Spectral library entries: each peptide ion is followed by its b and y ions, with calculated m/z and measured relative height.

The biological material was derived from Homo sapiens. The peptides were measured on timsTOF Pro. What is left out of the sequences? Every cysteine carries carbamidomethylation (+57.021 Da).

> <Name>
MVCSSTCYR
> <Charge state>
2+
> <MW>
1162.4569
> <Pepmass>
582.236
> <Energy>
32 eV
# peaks
• 599.261;30% = y4
• 686.293;43% = y5
• 773.325;100% = y6
• 933.355;46% = y7
• 1032.424;50% = y8
$$$$

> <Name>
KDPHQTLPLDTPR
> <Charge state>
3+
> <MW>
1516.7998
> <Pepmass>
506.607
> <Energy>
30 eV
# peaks
• 303.653;100% = b5^2
• 349.695;63% = y6^2
• 488.246;44% = y4
• 601.330;46% = y5
• 698.383;62% = y6
• 707.347;90% = b6
• 811.467;35% = y7
• 820.431;31% = b7
• 912.515;16% = y8
$$$$

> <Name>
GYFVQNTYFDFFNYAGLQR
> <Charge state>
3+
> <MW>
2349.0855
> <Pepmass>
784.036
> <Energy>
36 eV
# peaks
• 303.178;95% = y2
• 368.160;100% = b3
• 416.262;41% = y3
• 467.229;36% = b4
• 473.283;46% = y4
• 544.320;80% = y5
• 595.287;6% = b5
• 707.383;84% = y6
• 810.378;85% = b7
• 821.426;98% = y7
• 942.439;57% = y15^2
• 968.495;70% = y8
• 973.441;31% = b8
• 1115.563;47% = y9
• 1230.590;24% = y10
• 1235.537;37% = b10
• 1382.605;57% = b11
$$$$